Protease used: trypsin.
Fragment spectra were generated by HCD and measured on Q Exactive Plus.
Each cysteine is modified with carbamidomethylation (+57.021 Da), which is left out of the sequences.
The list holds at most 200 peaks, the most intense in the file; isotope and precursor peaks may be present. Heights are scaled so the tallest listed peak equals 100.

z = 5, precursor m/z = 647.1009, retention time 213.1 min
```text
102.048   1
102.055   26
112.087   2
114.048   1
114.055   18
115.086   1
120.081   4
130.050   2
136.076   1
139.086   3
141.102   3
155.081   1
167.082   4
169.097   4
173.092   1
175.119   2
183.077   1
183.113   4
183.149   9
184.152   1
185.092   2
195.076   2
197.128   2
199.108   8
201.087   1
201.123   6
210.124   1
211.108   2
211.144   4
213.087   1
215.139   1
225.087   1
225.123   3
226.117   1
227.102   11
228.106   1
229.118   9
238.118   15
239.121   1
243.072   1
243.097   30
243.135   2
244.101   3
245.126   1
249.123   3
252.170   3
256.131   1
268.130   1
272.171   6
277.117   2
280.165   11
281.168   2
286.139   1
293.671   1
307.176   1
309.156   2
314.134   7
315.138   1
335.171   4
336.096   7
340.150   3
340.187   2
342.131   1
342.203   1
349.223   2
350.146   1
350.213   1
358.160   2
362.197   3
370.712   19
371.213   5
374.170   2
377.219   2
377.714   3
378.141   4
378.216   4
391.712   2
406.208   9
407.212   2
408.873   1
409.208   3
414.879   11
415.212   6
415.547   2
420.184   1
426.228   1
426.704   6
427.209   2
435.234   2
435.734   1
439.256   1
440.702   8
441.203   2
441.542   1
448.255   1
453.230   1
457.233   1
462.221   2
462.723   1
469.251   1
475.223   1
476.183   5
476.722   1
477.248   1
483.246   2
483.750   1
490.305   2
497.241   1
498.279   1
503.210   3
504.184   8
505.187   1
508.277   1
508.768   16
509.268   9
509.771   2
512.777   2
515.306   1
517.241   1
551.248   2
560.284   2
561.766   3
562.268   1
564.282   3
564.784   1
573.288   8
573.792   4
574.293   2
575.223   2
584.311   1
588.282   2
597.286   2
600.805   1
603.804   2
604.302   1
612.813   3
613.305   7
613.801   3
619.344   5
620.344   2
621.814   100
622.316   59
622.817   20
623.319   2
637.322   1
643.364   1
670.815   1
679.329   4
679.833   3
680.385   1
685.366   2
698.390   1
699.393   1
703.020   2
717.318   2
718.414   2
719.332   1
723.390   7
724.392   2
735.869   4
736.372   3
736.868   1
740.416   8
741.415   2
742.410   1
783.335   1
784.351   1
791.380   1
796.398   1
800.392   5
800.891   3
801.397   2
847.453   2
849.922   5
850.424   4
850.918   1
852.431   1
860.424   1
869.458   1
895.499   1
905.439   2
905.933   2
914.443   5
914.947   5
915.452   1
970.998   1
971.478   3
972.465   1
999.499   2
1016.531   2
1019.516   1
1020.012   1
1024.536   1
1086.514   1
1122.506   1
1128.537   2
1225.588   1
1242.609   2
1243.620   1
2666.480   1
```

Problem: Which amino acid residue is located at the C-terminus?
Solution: Arginine, R.

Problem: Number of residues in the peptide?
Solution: 28 residues.

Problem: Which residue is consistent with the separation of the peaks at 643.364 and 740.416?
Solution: gap=97.052; residue=proline (P); residue mass=97.053

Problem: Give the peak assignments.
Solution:
m/z 175.12: y(1) +R
m/z 272.17: y(2) +P
m/z 515.31: y(4) +SR
m/z 643.36: y(5) +Q
m/z 740.42: y(6) +P
m/z 370.71: y(6)(2+)
m/z 869.46: y(7) +E
m/z 435.23: y(7)(2+)
m/z 1016.53: y(8) +F
m/z 508.77: y(8)(2+)
m/z 573.29: y(9)(2+) +E
m/z 621.81: y(10)(2+) +P
m/z 414.88: y(10)(3+)
m/z 679.33: y(11)(2+) +D
m/z 735.87: y(12)(2+) +L
m/z 800.39: y(13)(2+) +E
m/z 849.92: y(14)(2+) +V
m/z 914.44: y(15)(2+) +E
m/z 1019.52: y(17)(2+) +PL
m/z 114.06: b(1) +(ac)-A
m/z 243.10: b(2) +E
m/z 314.13: b(3) +A
m/z 498.28: y(4)-NH3
m/z 723.39: y(6)-NH3
m/z 362.20: y(6)-NH3(2+)
m/z 852.43: y(7)-NH3
m/z 426.23: y(7)-H2O(2+)
m/z 999.50: y(8)-NH3
m/z 1128.54: y(9)-NH3
m/z 564.28: y(9)-H2O(2+)
m/z 1225.59: y(10)-NH3
m/z 612.81: y(10)-H2O(2+)
m/z 613.31: y(10)-NH3(2+)
m/z 670.82: y(11)-NH3(2+)
m/z 791.38: y(13)-H2O(2+)
m/z 905.44: y(15)-H2O(2+)
m/z 225.09: b(2)-H2O
m/z 551.25: b(6)-H3PO4
m/z 719.33: b(8)-H3PO4
m/z 286.14: a(3)
m/z 141.10: internal AP-CO
m/z 169.10: internal AP
m/z 173.09: internal EA-CO
m/z 183.08: internal EA-H2O
m/z 183.15: internal PL-CO
m/z 185.09: internal DP-CO
m/z 199.11: internal PE-CO
m/z 201.09: internal EA
m/z 201.12: internal EV-CO
m/z 211.11: internal EV-H2O
m/z 211.14: internal PL
m/z 213.09: internal DP
m/z 215.14: internal LE-CO
m/z 225.12: internal LE-H2O
m/z 226.12: internal PQ
m/z 227.10: internal PE
m/z 229.12: internal EV
m/z 243.14: internal LE
m/z 249.12: internal EF-CO
m/z 277.12: internal EF
m/z 336.10: internal PAS(ph)
m/z 340.15: internal EVE-H2O
m/z 340.19: internal PLE
m/z 342.13: internal DPE
m/z 342.20: internal LEV
m/z 358.16: internal EVE
m/z 374.17: internal PEF
m/z 378.14: internal PLS(ph)
m/z 439.26: internal PLEV
m/z 457.23: internal VELD
m/z 469.25: internal PQSR
m/z 503.21: internal PEFE
m/z 504.18: internal PAS(ph)PA
m/z 588.28: internal PLS(ph)PL
m/z 717.32: internal PLS(ph)PLE
m/z 102.06: imm(E)
m/z 112.09: imm(R-NH3)
m/z 120.08: imm(F)
m/z 184.15: internal PL-CO M+1
m/z 228.11: internal PE M+1
m/z 244.10: b(2) M+1
m/z 315.14: b(3) M+1
m/z 371.21: y(6)(2+) M+1
m/z 415.21: y(10)(3+) M+1
m/z 415.55: y(10)(3+) M+2
m/z 435.73: y(7)(2+) M+1
m/z 505.19: internal PAS(ph)PA M+1
m/z 509.27: y(8)(2+) M+1
m/z 509.77: y(8)(2+) M+2
m/z 564.78: y(9)-H2O(2+) M+1
m/z 573.79: y(9)(2+) M+1
m/z 574.29: y(9)(2+) M+2
m/z 613.80: y(10)-NH3(2+) M+1
m/z 622.32: y(10)(2+) M+1
m/z 622.82: y(10)(2+) M+2
m/z 623.32: y(10)(2+) M+3
m/z 679.83: y(11)(2+) M+1
m/z 724.39: y(6)-NH3 M+1
m/z 736.37: y(12)(2+) M+1
m/z 736.87: y(12)(2+) M+2
m/z 741.42: y(6) M+1
m/z 800.89: y(13)(2+) M+1
m/z 801.40: y(13)(2+) M+2
m/z 850.42: y(14)(2+) M+1
m/z 905.93: y(15)-H2O(2+) M+1
m/z 914.95: y(15)(2+) M+1
m/z 915.45: y(15)(2+) M+2
m/z 1020.01: y(17)(2+) M+1

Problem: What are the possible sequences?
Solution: (ac)-AEAPAS(ph)PAPLS(ph)PLEVELDPEFEPQSRPR (0.99)